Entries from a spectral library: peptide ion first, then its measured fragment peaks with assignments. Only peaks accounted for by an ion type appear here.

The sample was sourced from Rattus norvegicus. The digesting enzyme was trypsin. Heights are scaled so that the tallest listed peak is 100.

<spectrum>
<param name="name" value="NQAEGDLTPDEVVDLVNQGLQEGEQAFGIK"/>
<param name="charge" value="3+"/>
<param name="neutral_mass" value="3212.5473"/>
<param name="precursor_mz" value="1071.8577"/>
<mz>226.082 243.109 297.120 302.099 314.146 317.218 342.129 426.162 441.198 443.189 464.287 535.323 540.266 615.239 655.293 663.381 711.295 728.321 792.429 811.359 812.346 829.369 849.447 978.490 1088.536 1089.521 1106.550 1170.495 1219.639 1269.558 1276.654 1387.679 1483.657 1501.722 1518.753 1617.823</mz>
<rel>21 55 15 12 26 40 43 7 37 21 34 22 15 17 70 20 17 20 13 27 29 64 77 57 16 34 55 21 24 15 100 22 19 16 79 26</rel>
<annotation>"b2-NH3" "b2" "b3-NH3" "int. EGD" "b3" "y3" "int. PDE" "b4-NH3" "int. PDEV" "b4" "y4" "y5" "int. PDEVV" "b6" "int. PDEVVD" "y6" "b7-NH3" "b7" "y7" "b8-H2O" "b8-NH3" "b8" "y8" "y9" "y10-H2O" "y10-NH3" "y10" "b11" "y11" "b12" "y12" "y13-NH3" "b14" "y14-NH3" "y14" "y15"</annotation>
</spectrum>
Confidence: 99%

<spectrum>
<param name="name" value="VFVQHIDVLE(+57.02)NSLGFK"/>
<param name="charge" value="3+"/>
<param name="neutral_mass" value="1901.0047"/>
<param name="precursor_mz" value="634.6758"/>
<mz>147.113 219.149 247.145 351.204 365.194 665.363 839.442 851.427 938.511 1178.606 1291.691</mz>
<rel>19 100 39 50 37 48 41 49 32 46 36</rel>
<annotation>"y1" "a2" "b2" "y3" "int. VQH" "y6" "b7" "y7" "b8" "y10" "y11"</annotation>
</spectrum>
Confidence: 90%